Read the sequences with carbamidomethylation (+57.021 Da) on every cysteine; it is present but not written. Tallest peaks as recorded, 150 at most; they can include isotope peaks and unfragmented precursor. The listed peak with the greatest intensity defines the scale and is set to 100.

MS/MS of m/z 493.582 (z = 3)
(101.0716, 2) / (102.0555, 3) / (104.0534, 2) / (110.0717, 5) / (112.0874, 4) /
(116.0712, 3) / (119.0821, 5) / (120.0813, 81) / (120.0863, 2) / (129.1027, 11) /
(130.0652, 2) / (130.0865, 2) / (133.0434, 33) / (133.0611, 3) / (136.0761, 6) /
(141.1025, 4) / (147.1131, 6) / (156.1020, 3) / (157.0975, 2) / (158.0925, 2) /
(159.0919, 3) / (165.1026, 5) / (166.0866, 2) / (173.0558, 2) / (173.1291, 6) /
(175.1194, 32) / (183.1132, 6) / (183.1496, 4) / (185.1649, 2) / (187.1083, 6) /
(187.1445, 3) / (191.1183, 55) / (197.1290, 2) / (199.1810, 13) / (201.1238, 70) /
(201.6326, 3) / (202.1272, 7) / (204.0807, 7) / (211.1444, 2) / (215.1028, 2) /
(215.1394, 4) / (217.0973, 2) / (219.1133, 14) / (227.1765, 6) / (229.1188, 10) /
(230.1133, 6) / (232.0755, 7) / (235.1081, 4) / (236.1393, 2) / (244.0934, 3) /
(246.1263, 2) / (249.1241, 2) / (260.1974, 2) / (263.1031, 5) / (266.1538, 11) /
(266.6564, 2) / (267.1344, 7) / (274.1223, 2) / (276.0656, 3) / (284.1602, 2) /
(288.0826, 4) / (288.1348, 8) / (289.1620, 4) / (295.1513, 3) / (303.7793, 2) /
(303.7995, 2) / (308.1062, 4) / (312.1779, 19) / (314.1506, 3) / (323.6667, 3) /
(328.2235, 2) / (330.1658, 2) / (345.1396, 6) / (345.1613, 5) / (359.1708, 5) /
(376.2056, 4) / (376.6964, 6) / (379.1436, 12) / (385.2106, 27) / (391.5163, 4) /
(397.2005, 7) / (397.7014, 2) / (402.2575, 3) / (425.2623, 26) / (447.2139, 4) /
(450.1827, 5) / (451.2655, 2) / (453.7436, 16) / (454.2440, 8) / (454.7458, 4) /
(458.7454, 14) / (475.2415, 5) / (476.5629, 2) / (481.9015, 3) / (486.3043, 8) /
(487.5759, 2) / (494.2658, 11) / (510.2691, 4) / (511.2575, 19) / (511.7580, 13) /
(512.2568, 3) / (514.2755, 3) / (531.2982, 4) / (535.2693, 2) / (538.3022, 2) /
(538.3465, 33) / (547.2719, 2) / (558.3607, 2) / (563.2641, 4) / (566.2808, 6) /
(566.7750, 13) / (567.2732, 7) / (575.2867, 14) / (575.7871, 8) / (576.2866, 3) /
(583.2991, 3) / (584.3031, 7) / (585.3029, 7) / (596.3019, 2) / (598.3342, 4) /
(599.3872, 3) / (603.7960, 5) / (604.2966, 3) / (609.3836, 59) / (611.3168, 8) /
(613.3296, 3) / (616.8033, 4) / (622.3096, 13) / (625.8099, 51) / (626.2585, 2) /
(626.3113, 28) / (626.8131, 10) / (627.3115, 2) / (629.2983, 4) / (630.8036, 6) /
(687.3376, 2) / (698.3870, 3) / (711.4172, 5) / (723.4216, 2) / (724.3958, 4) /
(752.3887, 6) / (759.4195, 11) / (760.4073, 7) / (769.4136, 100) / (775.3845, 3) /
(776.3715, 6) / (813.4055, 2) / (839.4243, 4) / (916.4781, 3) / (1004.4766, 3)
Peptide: DLTQDIFDEARR - 99%
Chemical formula: C62H99N19O23 | Calculated monoisotopic mass: 1477.7161 Da | Share of listed intensity explained: 38% | Cleavages seen: 9 of 11 | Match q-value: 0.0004 | Precursor neutral mass: 1477.724 Da | Order not shown by the fragments: D1-L2, A10-R11
Ions assigned: y1 (175.1194), y3 (402.2575), y3++ (201.6326), y4 (531.2982), y4++ (266.1538), y5++ (323.6667), y6++ (397.2005), y7++ (453.7436), y8++ (511.2575), y9++ (575.2867), y10++ (625.8099), b2 (229.1188), b3 (330.1658), y1-NH3 (158.0925), y4-NH3 (514.2755), y5-NH3 (629.2983), y6-H2O (775.3845), y6-NH3 (776.3715), y8-NH3 (1004.4766), y9-H2O++ (566.2808), y9-NH3++ (566.7750), y10-H2O++ (616.8033), a2 (201.1238), precursor-H2O+++ (487.5759), int. TQD (345.1396), immonium Q (101.0716), immonium E (102.0555), immonium R-NH3 (112.0874), immonium F (120.0813), a2 M+1 (202.1272), y4++ M+1 (266.6564), y6++ M+1 (397.7014), y7++ M+1 (454.2440), y7++ M+2 (454.7458), y8++ M+1 (511.7580), y8++ M+2 (512.2568), y9-NH3++ M+1 (567.2732), y9++ M+1 (575.7871), y9++ M+2 (576.2866), y10++ M+1 (626.3113), y10++ M+2 (626.8131), y10++ M+3 (627.3115)

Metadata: Species: Actinia fragacea. Conditions of this sample: extract: SDT buffer protein extract, trypsin digest. Digestion enzyme: trypsin. Acquisition details: instrument Q Exactive HF, fragmentation HCD.